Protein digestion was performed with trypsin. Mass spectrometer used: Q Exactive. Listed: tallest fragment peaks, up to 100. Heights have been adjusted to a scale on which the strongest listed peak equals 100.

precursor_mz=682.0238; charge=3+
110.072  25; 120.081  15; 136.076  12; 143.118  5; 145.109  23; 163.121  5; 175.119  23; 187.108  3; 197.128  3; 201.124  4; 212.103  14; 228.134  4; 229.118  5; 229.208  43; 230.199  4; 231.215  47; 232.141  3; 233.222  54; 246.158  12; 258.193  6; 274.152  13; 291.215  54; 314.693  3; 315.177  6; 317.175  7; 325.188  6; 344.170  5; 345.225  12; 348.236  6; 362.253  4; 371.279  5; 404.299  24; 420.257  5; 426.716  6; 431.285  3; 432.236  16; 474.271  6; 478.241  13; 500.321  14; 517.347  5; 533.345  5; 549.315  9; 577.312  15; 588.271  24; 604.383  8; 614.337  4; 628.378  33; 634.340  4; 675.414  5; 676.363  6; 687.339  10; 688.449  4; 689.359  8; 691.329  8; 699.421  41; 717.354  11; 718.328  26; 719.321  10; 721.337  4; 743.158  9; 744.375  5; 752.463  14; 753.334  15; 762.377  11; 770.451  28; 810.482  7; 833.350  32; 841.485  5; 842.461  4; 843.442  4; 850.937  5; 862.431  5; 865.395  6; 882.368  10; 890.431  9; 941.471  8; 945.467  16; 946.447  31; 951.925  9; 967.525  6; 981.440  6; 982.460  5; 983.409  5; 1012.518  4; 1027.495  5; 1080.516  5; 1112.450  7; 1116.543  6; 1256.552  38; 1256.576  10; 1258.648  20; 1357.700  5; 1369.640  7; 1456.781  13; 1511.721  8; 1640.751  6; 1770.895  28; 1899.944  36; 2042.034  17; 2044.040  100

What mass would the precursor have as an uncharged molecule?
Neutral mass = 3 × (m/z − 1.00728) = 2043.050 Da.

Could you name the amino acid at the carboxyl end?
Arginine, symbol R.

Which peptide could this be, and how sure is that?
{"[iTRAQ4plex]-LLEQAAASGLLDGNDAWR": 0.99}

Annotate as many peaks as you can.
175.12 is y1 +R, 432.24 is y3 +AW, 718.33 is y6 +GND, 833.35 is y7 +D, 946.45 is y8 +L, 1116.54 is y10 +GL, 258.19 is b1 +[iTRAQ4plex]-L, 371.28 is b2 +L, 500.32 is b3 +E, 628.38 is b4 +Q, 699.42 is b5 +A, 770.45 is b6 +A, 841.49 is b7 +A, 344.17 is y2-17, 967.53 is b9-18, 230.20 is a1, 145.11 is whole tag

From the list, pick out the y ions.
y1, y3, y6, y7, y8 and y10.

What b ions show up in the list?
b1, b2, b3, b4, b5, b6 and b7.